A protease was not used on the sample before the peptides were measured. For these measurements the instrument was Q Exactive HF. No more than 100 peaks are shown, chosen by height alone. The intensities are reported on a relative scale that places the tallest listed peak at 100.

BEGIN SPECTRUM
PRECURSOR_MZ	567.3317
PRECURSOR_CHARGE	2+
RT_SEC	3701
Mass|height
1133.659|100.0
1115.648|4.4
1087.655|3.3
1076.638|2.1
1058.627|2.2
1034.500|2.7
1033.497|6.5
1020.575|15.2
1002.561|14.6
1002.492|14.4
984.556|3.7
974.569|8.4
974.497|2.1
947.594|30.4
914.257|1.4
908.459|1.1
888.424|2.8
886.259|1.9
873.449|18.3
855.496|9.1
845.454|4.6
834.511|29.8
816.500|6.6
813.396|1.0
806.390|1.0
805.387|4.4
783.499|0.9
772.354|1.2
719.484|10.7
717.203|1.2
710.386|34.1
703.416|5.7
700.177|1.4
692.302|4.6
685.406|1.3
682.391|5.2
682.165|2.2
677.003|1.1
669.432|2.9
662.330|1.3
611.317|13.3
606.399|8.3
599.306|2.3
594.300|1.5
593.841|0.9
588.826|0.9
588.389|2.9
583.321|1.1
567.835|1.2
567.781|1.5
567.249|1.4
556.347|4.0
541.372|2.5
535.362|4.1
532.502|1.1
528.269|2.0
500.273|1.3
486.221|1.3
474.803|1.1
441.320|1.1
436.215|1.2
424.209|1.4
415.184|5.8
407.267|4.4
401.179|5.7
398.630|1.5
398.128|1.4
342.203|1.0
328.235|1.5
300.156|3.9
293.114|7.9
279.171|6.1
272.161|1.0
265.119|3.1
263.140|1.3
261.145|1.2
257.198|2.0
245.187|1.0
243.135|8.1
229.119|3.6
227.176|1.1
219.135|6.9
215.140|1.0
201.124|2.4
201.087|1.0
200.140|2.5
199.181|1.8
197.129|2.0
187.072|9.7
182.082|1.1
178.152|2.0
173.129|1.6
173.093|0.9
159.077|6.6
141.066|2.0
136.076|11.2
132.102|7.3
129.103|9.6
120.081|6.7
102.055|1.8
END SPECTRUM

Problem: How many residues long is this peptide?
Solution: Residues: 10.

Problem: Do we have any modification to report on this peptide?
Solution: No reportable modification.

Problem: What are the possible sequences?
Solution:
#1 GEIDKAIKFL, secure, 99%

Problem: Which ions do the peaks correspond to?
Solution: imm(E) 102.055, imm(F) 120.081, y1 132.102, a2 159.077, b2 187.072, b5-H2O++ 263.140, a3 272.161, y2 279.171, b3 300.156, y3 407.267, b4 415.184, KAIK internal 441.320, y6 719.484, y7-H2O 816.500, y7 834.511, b8 855.496, y8 947.594, a9 974.569, b9-H2O 984.556, b9 1002.561, y9-H2O 1058.627, y9 1076.638, p 1133.659

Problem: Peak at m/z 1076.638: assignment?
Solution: At m/z 1076.638: y9, corresponding to the last 9 residues (EIDKAIKFL), charge 1+.

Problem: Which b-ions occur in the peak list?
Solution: b2, b3, b4, b8 and b9.

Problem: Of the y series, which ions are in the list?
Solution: y1, y2, y3, y6, y7, y8 and y9.

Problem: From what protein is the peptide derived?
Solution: Tetratricopeptide repeat protein 39B (TTC39B, Q5VTQ0), residues 640 to 649.